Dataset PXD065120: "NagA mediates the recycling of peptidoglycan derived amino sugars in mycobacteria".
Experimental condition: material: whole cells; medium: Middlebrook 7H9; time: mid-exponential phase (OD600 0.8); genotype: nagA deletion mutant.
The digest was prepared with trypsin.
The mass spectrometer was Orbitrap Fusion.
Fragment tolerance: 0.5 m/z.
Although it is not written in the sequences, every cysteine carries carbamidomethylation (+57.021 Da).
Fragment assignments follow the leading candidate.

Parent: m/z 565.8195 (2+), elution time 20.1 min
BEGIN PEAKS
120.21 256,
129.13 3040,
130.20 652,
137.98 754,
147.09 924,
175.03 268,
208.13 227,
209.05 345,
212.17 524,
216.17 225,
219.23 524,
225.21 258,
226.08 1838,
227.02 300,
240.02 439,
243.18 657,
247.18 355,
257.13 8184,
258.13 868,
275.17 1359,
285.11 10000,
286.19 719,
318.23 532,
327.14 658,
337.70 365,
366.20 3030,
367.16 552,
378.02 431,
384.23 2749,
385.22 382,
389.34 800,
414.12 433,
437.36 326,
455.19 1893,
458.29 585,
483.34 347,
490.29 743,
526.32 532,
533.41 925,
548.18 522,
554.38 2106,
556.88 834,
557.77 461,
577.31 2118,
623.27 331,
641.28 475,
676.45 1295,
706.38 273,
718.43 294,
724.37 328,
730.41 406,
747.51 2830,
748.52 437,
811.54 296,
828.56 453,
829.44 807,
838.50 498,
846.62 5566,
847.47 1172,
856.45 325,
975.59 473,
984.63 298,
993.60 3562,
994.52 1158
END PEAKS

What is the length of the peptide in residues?
The peptide is 10 residues long.

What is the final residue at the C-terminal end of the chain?
Lysine, K.

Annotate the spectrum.
120.21  imm. F
129.13  y1-H2O
147.09  y1
257.13  a2
275.17  y2
285.11  b2
366.20  b3-H2O
384.23  b3
385.22  b3 isotope
389.34  y3
437.36  b4-H2O
455.19  b4
490.29  y4
526.32  a5
554.38  b5
556.88  precursor-H2O++
577.31  y5
623.27  b6-H2O
641.28  b6
676.45  y6
724.37  b7-H2O
730.41  y7-NH3
747.51  y7
748.52  y7 isotope
829.44  y8-NH3
838.50  b8-H2O
846.62  y8
847.47  y8 isotope
856.45  b8
975.59  y9-H2O
984.63  b9
993.60  y9
994.52  y9 isotope

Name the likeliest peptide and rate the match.
HFVAVSTNKK (confidence 99%)

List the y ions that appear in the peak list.
y1, y2, y3, y4, y5, y6, y7, y8 and y9.